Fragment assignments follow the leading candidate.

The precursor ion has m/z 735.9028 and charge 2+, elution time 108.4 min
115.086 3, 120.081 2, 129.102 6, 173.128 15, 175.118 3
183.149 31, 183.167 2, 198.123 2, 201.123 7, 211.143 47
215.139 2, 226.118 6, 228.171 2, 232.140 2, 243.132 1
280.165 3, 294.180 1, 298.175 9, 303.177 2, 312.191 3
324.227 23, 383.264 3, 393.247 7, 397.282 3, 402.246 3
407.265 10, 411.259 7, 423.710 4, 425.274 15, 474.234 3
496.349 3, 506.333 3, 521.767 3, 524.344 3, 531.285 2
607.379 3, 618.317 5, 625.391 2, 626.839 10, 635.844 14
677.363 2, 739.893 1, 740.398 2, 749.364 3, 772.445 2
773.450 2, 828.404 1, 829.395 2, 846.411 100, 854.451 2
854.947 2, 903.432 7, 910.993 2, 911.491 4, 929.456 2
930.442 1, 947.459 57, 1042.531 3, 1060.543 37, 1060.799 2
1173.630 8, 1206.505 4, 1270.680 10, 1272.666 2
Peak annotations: 175.118 -> y1; 232.140 -> y2; 303.177 -> y3; 402.246 -> y4; 531.285 -> y5; 618.317 -> y6; 749.364 -> y7; 846.411 -> y8; 423.710 -> y8++; 947.459 -> y9; 474.234 -> y9++; 1060.543 -> y10; 1173.630 -> y11; 1270.680 -> y12; 635.844 -> y12++; 201.123 -> b2; 298.175 -> b3; 411.259 -> b4; 524.344 -> b5; 625.391 -> b6; 828.404 -> y8-H2O; 929.456 -> y9-H2O; 1042.531 -> y10-H2O; 521.767 -> y10-H2O++; 626.839 -> y12-H2O++; 280.165 -> b3-H2O; 393.247 -> b4-H2O; 506.333 -> b5-H2O; 607.379 -> b6-H2O; 173.128 -> a2; 383.264 -> a4; 496.349 -> a5; 183.149 -> internal LP-CO; 211.143 -> internal LP; 215.139 -> internal LT; 294.180 -> internal LTP-H2O; 312.191 -> internal LTP; 324.227 -> internal LPL; 425.274 -> internal PLLT
Peptide matches:
1. SLPLLTPMSEVAGR (prob. 99%)
PTMs: none
Monoisotopic mass: 1469.7912 Da
Precursor error: -0.1 ppm
Bonds covered: 12 of 13

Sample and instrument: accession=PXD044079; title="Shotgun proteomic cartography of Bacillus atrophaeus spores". The biological source of the sample is Bacillus atrophaeus ATCC 9372. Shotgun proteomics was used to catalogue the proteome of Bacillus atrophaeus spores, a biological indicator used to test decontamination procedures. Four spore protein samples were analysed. enzyme=trypsin. MS instrument: Q Exactive HF.